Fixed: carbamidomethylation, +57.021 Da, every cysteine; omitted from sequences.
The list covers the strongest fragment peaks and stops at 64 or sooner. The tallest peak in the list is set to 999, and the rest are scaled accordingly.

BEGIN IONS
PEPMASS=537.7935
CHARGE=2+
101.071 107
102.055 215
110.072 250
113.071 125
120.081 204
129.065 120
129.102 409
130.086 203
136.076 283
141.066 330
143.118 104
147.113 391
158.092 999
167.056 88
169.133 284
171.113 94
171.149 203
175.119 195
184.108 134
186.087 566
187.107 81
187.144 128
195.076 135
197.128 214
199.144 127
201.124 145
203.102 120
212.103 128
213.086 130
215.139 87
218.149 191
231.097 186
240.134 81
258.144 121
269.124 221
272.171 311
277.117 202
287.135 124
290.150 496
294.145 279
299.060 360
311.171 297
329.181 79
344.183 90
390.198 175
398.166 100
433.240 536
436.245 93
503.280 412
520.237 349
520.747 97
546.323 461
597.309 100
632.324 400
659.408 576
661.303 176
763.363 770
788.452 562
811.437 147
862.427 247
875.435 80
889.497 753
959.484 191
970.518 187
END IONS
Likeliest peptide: NATEILSQAK
Confidence: very high
Modifications: none | Calculated mass: 1073.5717 Da | Intensity explained: 43% | Cleavages seen: 7 of 9 | Source protein: Nebulin isoform X1 (neb, A0AC58GGB3) | Species: Danio rerio | Observed mass: 1073.572 Da
Explained peaks:
101.07,immonium Q
102.06,immonium E
129.10,y1-18
130.09,y1-17
147.11,y1
158.09,a2
186.09,b2
201.12,y2-17
218.15,y2
269.12,b3-18
287.14,b3
329.18,y3-17
344.18,int(TEI)
398.17,b4-18
433.24,y4
436.25,y8-18^2
546.32,y5
659.41,y6
788.45,y7
889.50,y8

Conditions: The specimen is from Danio rerio. Sample conditions: material: larval heads. Digestion protease: trypsin. Instrument of acquisition: Q Exactive. Charge deconvolution was applied to those fragments whose charge was readable.